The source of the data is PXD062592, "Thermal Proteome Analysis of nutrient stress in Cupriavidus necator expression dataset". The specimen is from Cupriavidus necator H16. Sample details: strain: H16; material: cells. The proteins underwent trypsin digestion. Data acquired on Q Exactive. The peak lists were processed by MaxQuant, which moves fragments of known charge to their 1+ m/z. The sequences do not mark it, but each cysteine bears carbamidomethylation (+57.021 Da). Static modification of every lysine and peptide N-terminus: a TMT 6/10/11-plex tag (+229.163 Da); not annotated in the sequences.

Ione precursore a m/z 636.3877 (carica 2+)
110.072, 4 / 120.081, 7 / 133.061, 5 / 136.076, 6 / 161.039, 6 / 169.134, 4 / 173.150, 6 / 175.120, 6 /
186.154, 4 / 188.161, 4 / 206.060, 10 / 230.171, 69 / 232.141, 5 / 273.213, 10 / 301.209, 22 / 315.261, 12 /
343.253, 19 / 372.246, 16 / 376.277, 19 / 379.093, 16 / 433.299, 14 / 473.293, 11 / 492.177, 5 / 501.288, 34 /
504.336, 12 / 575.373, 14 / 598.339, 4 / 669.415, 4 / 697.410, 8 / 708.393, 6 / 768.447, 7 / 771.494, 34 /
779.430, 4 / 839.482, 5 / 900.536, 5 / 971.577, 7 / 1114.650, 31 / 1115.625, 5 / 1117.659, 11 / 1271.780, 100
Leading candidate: AAQ[Deamidated]PVAAGK (99%)
Precursor error: -3.3 ppm | Protein's organism: Cupriavidus necator | Observed mass: 1270.761 Da
Fragment annotation: y1 at 376.28 | y2 at 433.30 | y3 at 504.34 | y4 at 575.37 | y6 at 771.49 | y7 at 900.54 | y8 at 971.58 | b1 at 301.21 | b2 at 372.25 | b3 at 501.29 | b4 at 598.34 | b5 at 697.41 | b6 at 768.45 | b7 at 839.48 | a1 at 273.21 | a3 at 473.29 | a5 at 669.42 | precursor at 1271.78 | cleaved tag at 230.17